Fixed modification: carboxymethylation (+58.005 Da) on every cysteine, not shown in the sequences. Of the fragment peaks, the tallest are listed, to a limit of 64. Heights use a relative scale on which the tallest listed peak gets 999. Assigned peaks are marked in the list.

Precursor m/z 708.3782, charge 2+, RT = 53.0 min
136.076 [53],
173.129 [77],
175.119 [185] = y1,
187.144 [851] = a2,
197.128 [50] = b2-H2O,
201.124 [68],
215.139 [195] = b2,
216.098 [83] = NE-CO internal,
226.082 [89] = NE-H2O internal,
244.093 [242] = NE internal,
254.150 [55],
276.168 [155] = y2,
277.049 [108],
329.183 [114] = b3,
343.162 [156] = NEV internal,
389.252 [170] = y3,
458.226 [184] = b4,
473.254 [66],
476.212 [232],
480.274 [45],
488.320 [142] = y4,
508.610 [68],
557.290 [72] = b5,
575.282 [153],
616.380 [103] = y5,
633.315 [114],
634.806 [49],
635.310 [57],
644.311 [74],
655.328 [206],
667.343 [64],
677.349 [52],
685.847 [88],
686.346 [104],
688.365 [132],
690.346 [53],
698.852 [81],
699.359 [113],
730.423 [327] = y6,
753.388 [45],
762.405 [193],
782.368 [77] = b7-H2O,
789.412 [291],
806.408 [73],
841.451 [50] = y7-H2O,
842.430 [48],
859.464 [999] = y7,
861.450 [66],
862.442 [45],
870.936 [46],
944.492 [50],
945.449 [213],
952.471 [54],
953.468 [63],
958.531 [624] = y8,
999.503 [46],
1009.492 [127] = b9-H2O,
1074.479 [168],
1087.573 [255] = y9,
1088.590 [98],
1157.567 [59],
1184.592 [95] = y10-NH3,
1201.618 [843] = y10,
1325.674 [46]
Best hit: TINEVENQVLTR 0.99
Error: +0.2 ppm; Intensity explained: 62%; Backbone bonds with an ion: 10 of 11; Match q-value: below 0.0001; Observed mass: 1414.742 Da; Stretches of unproven order: T1-I2

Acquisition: Sampled organism(s): Sus scrofa. Sample details: material: vocal fold; treatment: native (not decellularized). The proteins had been digested by trypsin. Spectra from Orbitrap Fusion.